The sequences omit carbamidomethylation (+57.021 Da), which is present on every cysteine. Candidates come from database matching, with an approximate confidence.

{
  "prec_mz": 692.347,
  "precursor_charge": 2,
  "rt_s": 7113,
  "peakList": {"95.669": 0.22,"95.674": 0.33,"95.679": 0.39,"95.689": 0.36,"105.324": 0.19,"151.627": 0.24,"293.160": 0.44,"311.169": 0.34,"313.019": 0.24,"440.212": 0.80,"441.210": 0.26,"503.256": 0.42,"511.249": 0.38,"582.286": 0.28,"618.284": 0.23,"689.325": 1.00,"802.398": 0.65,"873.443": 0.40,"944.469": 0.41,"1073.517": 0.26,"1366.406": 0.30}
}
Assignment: no confident match
Observed mass: 1382.679 Da

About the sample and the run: The proteins had been digested by trypsin. Acquisition details: instrument Q Exactive, fragmentation HCD.